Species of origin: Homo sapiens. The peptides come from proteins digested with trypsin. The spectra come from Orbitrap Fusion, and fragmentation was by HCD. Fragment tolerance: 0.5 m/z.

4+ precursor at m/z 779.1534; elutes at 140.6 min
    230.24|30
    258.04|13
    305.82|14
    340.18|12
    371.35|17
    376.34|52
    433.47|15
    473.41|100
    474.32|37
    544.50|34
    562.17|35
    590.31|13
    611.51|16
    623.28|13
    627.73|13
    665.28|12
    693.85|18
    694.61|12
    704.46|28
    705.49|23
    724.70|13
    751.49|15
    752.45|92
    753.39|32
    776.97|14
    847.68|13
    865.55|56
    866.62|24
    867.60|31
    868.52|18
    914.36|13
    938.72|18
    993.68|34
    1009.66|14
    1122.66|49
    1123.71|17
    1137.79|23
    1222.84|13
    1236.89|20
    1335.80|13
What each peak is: 376.34 (y1 +K[TMT6plex]), 473.41 (y2 +P), 544.50 (y3 +A), 704.46 (y4 +C[Carbamidomethyl]), 867.60 (y5 +Y), 938.72 (y6 +A), 1009.66 (y7 +A), 1137.79 (y8 +Q), 1236.89 (y9 +V), 1335.80 (y10 +V), 623.28 (b3 +[TMT6plex]-DDY), 752.45 (b4 +E), 865.55 (b5 +L), 433.47 (b5²⁺), 993.68 (b6 +Q), 1122.66 (b7 +E), 562.17 (b7²⁺), 611.51 (b8²⁺ +V), 847.68 (b5-H2O), 474.32 (y2 M+1), 753.39 (b4 M+1), 866.62 (b5 M+1), 868.52 (y5 M+1), 1123.71 (b7 M+1)
Best candidate: [TMT6plex]-DDYELQEVIGSGATAVVQAAYC[Carbamidomethyl]APK[TMT6plex]
Match probability: 99%
Chemical formula: C131[13C]8H219N31[15N]2O45S | Calculated monoisotopic mass: 3112.5793 Da | Bonds covered: 16 of 24 | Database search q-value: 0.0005 | Protein match: Serine/threonine-protein kinase OSR1 (OXSR1, O95747) | Species: Homo sapiens | Residues whose order the peaks leave open: D1-Y3, I9-A15